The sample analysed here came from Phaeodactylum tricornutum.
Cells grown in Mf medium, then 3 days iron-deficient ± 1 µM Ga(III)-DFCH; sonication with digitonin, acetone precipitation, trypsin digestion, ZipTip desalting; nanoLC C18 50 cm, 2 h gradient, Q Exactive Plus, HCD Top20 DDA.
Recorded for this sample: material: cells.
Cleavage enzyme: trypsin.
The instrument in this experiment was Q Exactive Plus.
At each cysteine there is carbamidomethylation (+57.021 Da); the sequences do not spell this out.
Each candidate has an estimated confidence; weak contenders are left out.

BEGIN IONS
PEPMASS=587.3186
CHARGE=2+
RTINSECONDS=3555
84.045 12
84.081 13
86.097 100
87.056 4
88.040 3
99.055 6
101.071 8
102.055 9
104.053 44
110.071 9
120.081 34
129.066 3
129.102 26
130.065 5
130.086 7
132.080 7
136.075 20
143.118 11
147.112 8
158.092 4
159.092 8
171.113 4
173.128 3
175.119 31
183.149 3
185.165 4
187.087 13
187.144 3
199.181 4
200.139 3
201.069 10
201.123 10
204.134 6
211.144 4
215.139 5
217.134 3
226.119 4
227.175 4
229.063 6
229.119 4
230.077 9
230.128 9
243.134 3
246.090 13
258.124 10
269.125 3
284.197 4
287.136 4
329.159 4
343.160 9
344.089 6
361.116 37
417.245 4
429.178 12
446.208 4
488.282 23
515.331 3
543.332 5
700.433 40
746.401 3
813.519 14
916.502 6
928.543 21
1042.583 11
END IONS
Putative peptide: MNDLLVALER
Conf.: 99%
Molecular formula: C50H88N14O16S
Calculated monoisotopic mass: 1172.6223 Da
Error: +0.3 ppm
Share of listed intensity explained: 62%
Marked peaks: 175.119 -> y1, 417.245 -> y3, 488.282 -> y4, 700.433 -> y6, 813.519 -> y7, 928.543 -> y8, 1042.583 -> y9, 246.090 -> b2, 361.116 -> b3, 158.092 -> y1-NH3, 287.136 -> y2-NH3, 229.063 -> b2-NH3, 344.089 -> b3-NH3, 143.118 -> internal VA-CO, 171.113 -> internal VA, 199.181 -> internal LL-CO, 201.123 -> internal DL-CO, 215.139 -> internal LE-CO, 227.175 -> internal LL, 229.119 -> internal DL, 230.077 -> internal ND, 243.134 -> internal LE, 284.197 -> internal LVA, 343.160 -> internal NDL, 84.045 -> immonium E-H2O, 86.097 -> immonium L/I, 87.056 -> immonium N, 88.040 -> immonium D, 102.055 -> immonium E, 104.053 -> immonium M